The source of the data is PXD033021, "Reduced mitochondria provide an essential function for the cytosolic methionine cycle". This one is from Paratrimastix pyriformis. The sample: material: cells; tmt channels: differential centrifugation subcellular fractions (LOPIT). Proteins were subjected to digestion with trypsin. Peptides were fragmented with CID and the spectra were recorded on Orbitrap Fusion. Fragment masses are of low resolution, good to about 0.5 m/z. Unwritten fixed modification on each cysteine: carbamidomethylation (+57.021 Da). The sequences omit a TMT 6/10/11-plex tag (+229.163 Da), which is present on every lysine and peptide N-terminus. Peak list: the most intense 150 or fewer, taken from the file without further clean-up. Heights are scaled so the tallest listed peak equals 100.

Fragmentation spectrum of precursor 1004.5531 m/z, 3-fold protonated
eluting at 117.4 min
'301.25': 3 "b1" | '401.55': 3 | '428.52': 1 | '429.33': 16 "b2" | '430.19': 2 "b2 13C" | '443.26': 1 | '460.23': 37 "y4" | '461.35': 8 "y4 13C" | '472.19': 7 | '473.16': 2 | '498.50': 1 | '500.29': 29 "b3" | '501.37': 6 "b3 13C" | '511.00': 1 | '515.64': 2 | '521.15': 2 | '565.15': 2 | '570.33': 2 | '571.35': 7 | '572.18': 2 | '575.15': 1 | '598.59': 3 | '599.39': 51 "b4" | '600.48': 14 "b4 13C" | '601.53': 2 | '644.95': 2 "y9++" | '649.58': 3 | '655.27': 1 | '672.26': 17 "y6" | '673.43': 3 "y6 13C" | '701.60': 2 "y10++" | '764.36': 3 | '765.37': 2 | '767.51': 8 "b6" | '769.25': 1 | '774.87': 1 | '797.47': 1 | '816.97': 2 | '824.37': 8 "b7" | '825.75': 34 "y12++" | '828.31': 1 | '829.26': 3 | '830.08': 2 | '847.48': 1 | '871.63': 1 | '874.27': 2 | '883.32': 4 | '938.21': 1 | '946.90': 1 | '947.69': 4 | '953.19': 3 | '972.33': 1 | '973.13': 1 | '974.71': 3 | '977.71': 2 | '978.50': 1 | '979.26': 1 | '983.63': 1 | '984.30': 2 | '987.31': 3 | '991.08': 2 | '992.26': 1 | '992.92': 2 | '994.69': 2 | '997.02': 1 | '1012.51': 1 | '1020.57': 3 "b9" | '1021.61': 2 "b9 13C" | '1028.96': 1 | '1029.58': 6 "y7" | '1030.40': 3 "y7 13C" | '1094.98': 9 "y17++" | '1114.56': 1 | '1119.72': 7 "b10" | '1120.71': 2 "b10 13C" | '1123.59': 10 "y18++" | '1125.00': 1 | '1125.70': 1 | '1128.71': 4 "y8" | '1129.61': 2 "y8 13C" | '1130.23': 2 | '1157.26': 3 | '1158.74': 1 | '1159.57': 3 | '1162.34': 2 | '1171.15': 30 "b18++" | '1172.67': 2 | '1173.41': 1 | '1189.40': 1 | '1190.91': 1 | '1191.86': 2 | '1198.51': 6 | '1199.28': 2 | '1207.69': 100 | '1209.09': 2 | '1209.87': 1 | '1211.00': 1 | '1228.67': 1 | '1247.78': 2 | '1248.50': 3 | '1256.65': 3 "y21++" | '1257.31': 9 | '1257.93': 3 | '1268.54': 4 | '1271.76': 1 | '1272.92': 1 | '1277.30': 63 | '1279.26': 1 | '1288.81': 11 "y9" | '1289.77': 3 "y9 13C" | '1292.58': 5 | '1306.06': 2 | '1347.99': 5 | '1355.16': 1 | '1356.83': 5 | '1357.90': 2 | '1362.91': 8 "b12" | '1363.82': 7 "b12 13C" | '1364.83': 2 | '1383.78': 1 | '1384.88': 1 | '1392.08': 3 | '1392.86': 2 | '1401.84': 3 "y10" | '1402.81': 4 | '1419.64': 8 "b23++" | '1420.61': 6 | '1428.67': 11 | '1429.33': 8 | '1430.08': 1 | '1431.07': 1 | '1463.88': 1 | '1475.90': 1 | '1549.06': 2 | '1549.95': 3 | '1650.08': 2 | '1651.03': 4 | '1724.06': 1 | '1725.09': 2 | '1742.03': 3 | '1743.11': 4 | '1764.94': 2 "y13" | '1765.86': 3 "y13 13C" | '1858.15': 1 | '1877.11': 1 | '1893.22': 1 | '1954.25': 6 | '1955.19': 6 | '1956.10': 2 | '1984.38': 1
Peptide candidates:
  AQAVPAGPVVQDTFLCVKPDGVER 99%
Modified residues: only the fixed ones; Calculated monoisotopic mass: 3010.6316 Da; Matched intensity: 46%; Backbone bonds with an ion: 17 of 23; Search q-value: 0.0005; Protein match: Nucleoside diphosphate kinase (PAPYR_7437, A0ABQ8UFF2); Protein positions: 7-30; Cleavage: one end was not made by the enzyme